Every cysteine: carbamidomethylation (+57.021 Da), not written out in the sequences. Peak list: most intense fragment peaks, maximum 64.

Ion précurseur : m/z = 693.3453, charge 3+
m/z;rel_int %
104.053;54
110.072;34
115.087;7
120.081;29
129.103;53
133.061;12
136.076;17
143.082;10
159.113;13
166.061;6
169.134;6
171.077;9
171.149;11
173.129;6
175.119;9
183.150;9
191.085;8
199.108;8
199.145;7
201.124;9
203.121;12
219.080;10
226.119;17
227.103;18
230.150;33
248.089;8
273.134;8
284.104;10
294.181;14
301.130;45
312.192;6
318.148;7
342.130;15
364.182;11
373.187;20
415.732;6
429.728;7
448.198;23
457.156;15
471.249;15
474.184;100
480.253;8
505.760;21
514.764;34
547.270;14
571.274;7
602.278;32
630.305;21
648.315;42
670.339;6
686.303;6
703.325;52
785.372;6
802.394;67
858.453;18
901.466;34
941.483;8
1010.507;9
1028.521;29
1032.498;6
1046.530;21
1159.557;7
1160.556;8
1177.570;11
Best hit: YHFVTPLTSMVVTKPEDN
How sure: 99%
Mods: none
Molecular formula: C94H144N22O29S
Theoretical neutral mass: 2077.0190 Da
Error: -2.4 ppm
Matched intensity: 82%
Cleavages seen: 15 of 17
Precursor neutral mass: 2077.014 Da
Fragment assignments:
104.053 imm(M)
110.072 imm(H)
120.081 imm(F)
133.061 y1
136.076 imm(Y)
171.149 int(VV-CO)
173.129 int(VT-CO)
191.085 int(SM-CO)
199.108 int(TP)
199.145 int(VV)
201.124 int(VT)
219.080 int(SM)
227.103 int(PE)
230.150 int(TK)
248.089 y2
273.134 a2
294.181 int(TPL-H2O)
301.130 b2
312.192 int(TPL)
318.148 int(SMV)
342.130 int(PED)
364.182 b6-H2O(2+)
373.187 b6(2+)
429.728 b7(2+)
448.198 b3
457.156 y4-NH3
471.249 b8-H2O(2+)
474.184 y4
480.253 b8(2+)
514.764 b9-H2O(2+)
547.270 b4
602.278 y5
630.305 b5-H2O
648.315 b5
686.303 y6-NH3
703.325 y6
785.372 y7-NH3
802.394 y7
858.453 b7
901.466 y8
941.483 b8-H2O
1028.521 b9-H2O
1032.498 y9
1046.530 b9
1159.557 b10-H2O
1160.556 b10-H2O M+1
1177.570 b10

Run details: Taxonomy: Homo sapiens. Conditions of this sample: material: cells; extract: HLA class I bound peptides (immunoprecipitation); fraction: SCX fraction 3. For these spectra the fragmentation method was HCD.